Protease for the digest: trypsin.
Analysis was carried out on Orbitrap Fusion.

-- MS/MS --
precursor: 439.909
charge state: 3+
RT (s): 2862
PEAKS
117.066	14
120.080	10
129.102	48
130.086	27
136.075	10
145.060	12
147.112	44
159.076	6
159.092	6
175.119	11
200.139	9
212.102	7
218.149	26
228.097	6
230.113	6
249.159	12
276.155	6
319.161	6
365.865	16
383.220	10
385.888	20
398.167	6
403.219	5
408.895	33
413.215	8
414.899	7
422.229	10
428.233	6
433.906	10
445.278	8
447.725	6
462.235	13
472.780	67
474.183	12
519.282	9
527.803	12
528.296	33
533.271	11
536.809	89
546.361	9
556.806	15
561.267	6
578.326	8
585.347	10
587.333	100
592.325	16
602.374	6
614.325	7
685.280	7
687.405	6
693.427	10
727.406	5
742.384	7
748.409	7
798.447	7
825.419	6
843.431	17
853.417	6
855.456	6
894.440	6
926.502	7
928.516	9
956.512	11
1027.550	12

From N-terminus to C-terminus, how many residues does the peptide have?
12 residues in total.

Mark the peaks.
147.112 y(1)
218.149 y(2)
445.278 y(4)
687.405 y(6)
472.780 y(8)++
536.809 y(9)++
587.333 y(10)++
145.060 b(2)
129.102 y(1)-H2O
130.086 y(1)-NH3
200.139 y(2)-H2O
527.803 y(9)-H2O++
528.296 y(9)-NH3++
578.326 y(10)-H2O++
228.097 b(3)-H2O
117.066 a(2)
433.906 parent-H2O+++
212.102 int(TQ-H2O)
230.113 int(TQ)

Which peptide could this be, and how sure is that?
GSTQTRLENIAK
Est. probability: 99%
Other candidates: none close

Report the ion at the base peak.
m/z 587.333 represents y(10)++, namely the last 10 residues (TQTRLENIAK), charge 2+.